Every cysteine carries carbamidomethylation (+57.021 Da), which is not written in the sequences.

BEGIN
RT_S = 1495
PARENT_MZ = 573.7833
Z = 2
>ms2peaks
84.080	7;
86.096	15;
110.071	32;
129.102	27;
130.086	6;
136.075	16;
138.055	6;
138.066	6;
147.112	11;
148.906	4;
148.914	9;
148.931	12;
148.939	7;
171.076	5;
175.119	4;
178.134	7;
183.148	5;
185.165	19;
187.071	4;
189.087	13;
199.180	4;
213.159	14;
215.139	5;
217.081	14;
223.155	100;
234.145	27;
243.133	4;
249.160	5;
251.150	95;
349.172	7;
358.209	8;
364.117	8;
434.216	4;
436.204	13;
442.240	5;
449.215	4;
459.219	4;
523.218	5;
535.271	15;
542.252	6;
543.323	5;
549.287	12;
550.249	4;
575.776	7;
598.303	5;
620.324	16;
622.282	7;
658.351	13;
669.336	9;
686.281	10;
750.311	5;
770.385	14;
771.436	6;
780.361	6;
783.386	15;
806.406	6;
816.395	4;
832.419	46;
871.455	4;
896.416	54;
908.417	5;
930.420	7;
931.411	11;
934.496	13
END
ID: HLPIYNM(+15.99)DK
Chance of being right: 0.99
Other contenders: nothing close
PTMs: oxidation on M7
Precursor error: -1.6 ppm
Backbone bonds with an ion: 4 of 8
Order not fixed by the main ion series: H1-L2, P3-I4, N6-D8
What each peak is: K-NH3 immonium 84.080; L/I immonium 86.096; H immonium 110.071; y1-H2O 129.102; y1-NH3 130.086; Y immonium 136.075; y1 147.112; a2 223.155; b2 251.150; b7-H2O^2+ 434.216; y4-CH4SO 459.219; y4 523.218; y5-CH4SO 622.282; y5 686.281; internal PIYNM(+15.99)D 750.311; y7-CH4SO 832.419; y7 896.416
Further peaks fit a co-eluting peptide: IVYLDGKPNK, charge 2, m/z 573.83; its peaks: b2 213.159; y3 358.209; y5 543.323; y6 658.351; y7 771.436; y8 934.496

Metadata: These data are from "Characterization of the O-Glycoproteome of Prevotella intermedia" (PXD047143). Organism(s): Prevotella intermedia ATCC 25611 = DSM 20706. Conditions of this sample: strain: ATCC 25611. Proteolysis: trypsin. Tandem mass spectra were obtained on Orbitrap Fusion Lumos.